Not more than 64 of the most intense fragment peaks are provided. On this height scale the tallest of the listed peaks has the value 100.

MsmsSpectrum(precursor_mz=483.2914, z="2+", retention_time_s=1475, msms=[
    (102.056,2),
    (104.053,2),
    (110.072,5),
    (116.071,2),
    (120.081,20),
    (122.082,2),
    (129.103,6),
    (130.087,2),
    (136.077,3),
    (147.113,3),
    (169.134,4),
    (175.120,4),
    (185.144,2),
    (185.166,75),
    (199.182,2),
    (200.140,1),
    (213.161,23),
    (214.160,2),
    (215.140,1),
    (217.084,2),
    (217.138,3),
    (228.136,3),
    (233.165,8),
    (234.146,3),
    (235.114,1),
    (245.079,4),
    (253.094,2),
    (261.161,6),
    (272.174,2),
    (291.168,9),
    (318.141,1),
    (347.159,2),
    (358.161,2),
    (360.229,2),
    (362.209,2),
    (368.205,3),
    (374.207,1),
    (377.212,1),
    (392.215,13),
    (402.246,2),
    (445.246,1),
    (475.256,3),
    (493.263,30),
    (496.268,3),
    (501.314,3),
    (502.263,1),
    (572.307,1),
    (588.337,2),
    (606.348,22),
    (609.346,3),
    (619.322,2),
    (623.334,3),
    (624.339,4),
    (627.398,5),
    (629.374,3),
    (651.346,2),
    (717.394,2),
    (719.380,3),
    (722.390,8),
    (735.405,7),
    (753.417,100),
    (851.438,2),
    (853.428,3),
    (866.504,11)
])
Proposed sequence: VIFLTTGSK
Certainty: 99%
Modified residues: none | Precursor error: +9.2 ppm | Bonds covered: 8 of 8 | From protein: Cobalt-precorrin 6A reductase (SAMN02745219_00949, A0A1M6DKD1) | Protein positions: 128-136 | Observed mass: 964.568 Da | Order not shown by the fragments: none
Explained peaks: imm(F) (120.08) | y1-H2O (129.10) | y1-NH3 (130.09) | y1 (147.11) | a2 (185.17) | b2 (213.16) | LT internal (215.14) | IF-CO internal (233.17) | y2 (234.15) | IF internal (261.16) | y3 (291.17) | TTGS internal (347.16) | b3 (360.23) | FLT internal (362.21) | y7-H2O++ (368.21) | y4-H2O (374.21) | y7++ (377.21) | y4 (392.22) | y5-H2O (475.26) | y5 (493.26) | y6-H2O (588.34) | y6 (606.35) | y7-H2O (735.41) | y7 (753.42) | y8 (866.50)
Looks chimeric with: KTNVEFVQVLNR, 3+, precursor 482.94. Ions: y1 (175.12) | y3 (402.25) | y4 (501.31) | b5 (572.31) | y5 (629.37)

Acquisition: Organism of origin: Desulfofundulus sp. TPOSR. Digest: trypsin. MS instrument: Orbitrap Exploris 480 | fragmentation: HCD.